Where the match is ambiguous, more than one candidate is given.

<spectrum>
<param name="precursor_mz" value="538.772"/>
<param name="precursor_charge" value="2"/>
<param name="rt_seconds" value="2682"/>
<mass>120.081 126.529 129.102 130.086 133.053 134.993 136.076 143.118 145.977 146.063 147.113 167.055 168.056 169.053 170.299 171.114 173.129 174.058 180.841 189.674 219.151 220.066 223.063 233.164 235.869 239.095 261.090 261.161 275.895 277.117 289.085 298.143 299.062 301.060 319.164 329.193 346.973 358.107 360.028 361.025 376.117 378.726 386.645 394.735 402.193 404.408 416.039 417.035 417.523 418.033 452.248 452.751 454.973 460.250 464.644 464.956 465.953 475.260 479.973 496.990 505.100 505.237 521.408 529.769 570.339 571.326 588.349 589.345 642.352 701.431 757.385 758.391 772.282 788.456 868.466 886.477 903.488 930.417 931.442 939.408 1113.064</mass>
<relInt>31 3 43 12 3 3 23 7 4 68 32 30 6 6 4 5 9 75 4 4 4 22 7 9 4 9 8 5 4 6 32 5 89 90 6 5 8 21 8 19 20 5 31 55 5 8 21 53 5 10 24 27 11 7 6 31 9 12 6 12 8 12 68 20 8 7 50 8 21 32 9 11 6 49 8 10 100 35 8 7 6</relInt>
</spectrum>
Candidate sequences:
1) [+42.0106]-MDSLLDVNK | 0.90
PTMs: acetylation on the N-terminus; Calculated monoisotopic mass: 1075.5220 Da; Explained intensity: 46%; Backbone bonds with an ion: 7 of 8; Precursor neutral mass: 1075.529 Da; Order not shown by the fragments: D6-V7
Assigned peaks:
903.488 → y8
174.058 → b1
146.063 → a1
394.735 → y7²⁺
588.349 → y5
788.456 → y7
129.102 → y1-H2O
930.417 → b8
701.431 → y6
147.113 → y1
289.085 → b2
452.751 → y8²⁺ iso1
452.248 → y8²⁺
358.107 → b3-H2O
376.117 → b3
529.769 → precursor-H2O²⁺
130.086 → y1-NH3
475.260 → y4
570.339 → y5-H2O
261.090 → a2
261.161 → y2

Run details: Taxonomy: Homo sapiens. The peptide ions were fragmented by HCD.